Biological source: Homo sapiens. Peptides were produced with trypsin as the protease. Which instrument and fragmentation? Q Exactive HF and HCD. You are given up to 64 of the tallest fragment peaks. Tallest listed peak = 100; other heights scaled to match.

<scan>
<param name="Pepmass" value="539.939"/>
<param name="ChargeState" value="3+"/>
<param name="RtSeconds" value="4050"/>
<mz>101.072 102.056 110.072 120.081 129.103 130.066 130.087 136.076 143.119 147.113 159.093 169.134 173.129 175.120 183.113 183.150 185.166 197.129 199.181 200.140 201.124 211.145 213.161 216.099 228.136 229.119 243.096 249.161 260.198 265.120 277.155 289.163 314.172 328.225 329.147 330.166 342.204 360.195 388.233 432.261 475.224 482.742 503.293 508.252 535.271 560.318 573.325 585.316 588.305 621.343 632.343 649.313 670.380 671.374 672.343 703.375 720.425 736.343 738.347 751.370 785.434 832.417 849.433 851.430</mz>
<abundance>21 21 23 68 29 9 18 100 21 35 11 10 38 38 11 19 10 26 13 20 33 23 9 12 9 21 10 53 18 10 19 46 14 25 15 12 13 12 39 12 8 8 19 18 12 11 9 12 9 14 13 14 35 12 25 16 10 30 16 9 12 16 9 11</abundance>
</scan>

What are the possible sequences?
LYTVEYLSNM(+15.99)VGGR - high

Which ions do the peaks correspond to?
175.120 -> y1; 289.163 -> y3; 388.233 -> y4; 535.271 -> y5; 649.313 -> y6; 736.343 -> y7; 849.433 -> y8; 277.155 -> b2; 585.316 -> y6-CH4SO; 672.343 -> y7-CH4SO; 785.434 -> y8-CH4SO; 360.195 -> b3-H2O; 588.305 -> b5-H2O; 751.370 -> b6-H2O; 249.161 -> a2; 330.166 -> TVE internal; 102.056 -> immonium E; 136.076 -> immonium Y
Looks chimeric with: HEQILVLDPPTDLK (3+, m/z 539.97): 147.113 -> y1; 260.198 -> y2; 508.252 -> b4; 573.325 -> y5; 621.343 -> b5; 670.380 -> y6